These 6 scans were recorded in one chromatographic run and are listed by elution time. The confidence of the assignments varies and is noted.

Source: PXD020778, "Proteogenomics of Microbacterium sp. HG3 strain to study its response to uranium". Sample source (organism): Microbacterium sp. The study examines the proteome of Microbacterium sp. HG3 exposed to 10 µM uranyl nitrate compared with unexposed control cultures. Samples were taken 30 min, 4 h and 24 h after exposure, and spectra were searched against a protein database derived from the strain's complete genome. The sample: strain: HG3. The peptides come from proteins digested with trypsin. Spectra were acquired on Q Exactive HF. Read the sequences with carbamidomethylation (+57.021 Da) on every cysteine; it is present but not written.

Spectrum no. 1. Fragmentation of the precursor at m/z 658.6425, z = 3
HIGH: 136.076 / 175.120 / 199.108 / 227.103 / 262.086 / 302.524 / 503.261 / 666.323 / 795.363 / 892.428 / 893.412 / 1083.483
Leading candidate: YPNAHQGGSGLPEYAAADR (90%)
Interpreted peaks: 175.120 (y1) | 503.261 (y5) | 666.323 (y6) | 795.363 (y7) | 892.428 (y8) | 199.108 (internal PE-CO) | 227.103 (internal PE) | 136.076 (Y immonium)

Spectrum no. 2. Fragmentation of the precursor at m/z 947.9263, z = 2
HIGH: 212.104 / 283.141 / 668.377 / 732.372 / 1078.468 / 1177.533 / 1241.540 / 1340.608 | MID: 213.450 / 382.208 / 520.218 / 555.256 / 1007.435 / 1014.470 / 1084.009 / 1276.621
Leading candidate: ASNPNAVYACDPVM[Oxidation]GNAK (90%)
Interpreted peaks: 732.372 (y7) | 1007.435 (y9) | 1078.468 (y10) | 1241.540 (y11) | 1340.608 (y12) | 555.256 (b6) | 668.377 (y7-CH4SO) | 1014.470 (y10-CH4SO) | 1177.533 (y11-CH4SO) | 212.104 (internal NP) | 283.141 (internal PNA) | 382.208 (internal PNAV)

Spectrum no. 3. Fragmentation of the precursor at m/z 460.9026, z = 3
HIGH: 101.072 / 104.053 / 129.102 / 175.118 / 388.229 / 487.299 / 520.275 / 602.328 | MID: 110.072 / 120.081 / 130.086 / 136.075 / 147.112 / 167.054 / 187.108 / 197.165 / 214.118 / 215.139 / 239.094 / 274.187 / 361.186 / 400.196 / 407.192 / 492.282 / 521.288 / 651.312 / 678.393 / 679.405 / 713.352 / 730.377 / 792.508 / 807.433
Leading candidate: KYDLMQDVNVR (99%)
Interpreted peaks: 175.118 (y1) | 274.187 (y2) | 388.229 (y3) | 487.299 (y4) | 602.328 (y5) | 730.377 (y6) | 407.192 (b3) | 520.275 (b4) | 651.312 (b5) | 713.352 (y6-NH3) | 492.282 (a4) | 214.118 (internal VN) | 101.072 (Q immonium) | 104.053 (M immonium) | 136.075 (Y immonium)

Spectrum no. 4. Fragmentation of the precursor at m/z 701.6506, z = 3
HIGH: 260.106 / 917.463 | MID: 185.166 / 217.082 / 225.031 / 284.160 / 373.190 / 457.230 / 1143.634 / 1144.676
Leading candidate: AMGLDDTVAFLTDAPAEHND (60%)
Interpreted peaks: 260.106 (b3) | 373.190 (b4) | 217.082 (internal DT)

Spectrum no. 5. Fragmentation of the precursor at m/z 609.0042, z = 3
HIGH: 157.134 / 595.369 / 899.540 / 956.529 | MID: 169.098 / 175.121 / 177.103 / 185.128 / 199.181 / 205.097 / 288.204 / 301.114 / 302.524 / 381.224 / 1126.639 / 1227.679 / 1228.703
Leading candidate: AIGDQLTAVFVDHGLLR (90%)
Interpreted peaks: 175.121 (y1) | 288.204 (y2) | 595.369 (y5) | 956.529 (y8) | 1126.639 (y10) | 1227.679 (y11) | 185.128 (b2) | 157.134 (a2) | 301.114 (internal GDQ)

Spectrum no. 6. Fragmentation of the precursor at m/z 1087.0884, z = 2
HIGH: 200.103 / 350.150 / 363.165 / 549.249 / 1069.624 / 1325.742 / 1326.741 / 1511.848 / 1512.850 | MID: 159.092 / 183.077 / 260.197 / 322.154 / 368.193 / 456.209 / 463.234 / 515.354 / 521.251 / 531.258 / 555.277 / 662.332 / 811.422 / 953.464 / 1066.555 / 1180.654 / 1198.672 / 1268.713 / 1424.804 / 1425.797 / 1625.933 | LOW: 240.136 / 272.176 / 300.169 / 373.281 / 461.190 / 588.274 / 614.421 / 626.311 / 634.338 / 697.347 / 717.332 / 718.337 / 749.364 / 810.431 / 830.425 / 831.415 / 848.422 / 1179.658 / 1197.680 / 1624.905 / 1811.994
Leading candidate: AQYWLSVGAQPTEQVAAILK (99%)
Interpreted peaks: 260.197 (y2) | 373.281 (y3) | 515.354 (y5) | 614.421 (y6) | 1069.624 (y10) | 1197.680 (y11) | 1268.713 (y12) | 1325.742 (y13) | 1424.804 (y14) | 1511.848 (y15) | 1624.905 (y16) | 200.103 (b2) | 363.165 (b3) | 549.249 (b4) | 662.332 (b5) | 749.364 (b6) | 848.422 (b7) | 1179.658 (y11-H2O) | 1180.654 (y11-NH3) | 183.077 (b2-NH3) | 830.425 (b7-H2O) | 831.415 (b7-NH3) | 521.251 (a4) | 634.338 (a5) | 272.176 (internal WL-CO) | 300.169 (internal WL) | 322.154 (internal YW-CO) | 350.150 (internal YW) | 456.209 (internal QPTE) | 463.234 (internal YWL) | 555.277 (internal PTEQV) | 626.311 (internal PTEQVA) | 159.092 (W immonium) | 1326.741 (y13 isotope) | 1425.797 (y14 isotope)